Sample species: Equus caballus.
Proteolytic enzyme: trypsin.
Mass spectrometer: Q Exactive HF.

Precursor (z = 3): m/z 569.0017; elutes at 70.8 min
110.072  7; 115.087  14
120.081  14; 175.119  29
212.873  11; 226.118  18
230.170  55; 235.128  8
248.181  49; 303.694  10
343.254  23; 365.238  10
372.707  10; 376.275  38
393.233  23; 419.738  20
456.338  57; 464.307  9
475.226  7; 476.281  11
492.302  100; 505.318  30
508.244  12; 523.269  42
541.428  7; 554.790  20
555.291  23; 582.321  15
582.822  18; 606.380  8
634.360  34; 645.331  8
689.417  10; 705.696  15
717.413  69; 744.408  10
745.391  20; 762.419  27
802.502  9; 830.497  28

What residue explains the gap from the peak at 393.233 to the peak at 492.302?
For a gap of 99.069, the match is valine (V), with residue mass 99.068.

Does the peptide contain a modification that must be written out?
Yes - a TMT 6/10/11-plex tag on the N-terminus and a TMT 6/10/11-plex tag on K10.

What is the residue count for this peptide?
Residue count: 10.

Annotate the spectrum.
376.275 y1 +K[+229.1629]
505.318 y2 +E
634.360 y3 +E
762.419 y4 +Q
393.233 b1 +[+229.1629]-Y
492.302 b2 +V
717.413 b4 +PQ
830.497 b5 +L
744.408 y4-H2O
745.391 y4-NH3
372.707 y4-H2O++
365.238 a1
464.307 a2
689.417 a4
802.502 a5
226.118 int. PQ
230.170 tag ion

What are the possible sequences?
[+229.1629]-YVPQLLQEEK[+229.1629] (confidence 99%)

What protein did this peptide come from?
NAD(P)(+)--arginine ADP-ribosyltransferase (ART3, A0A3Q2HBN1), residues 55 to 64.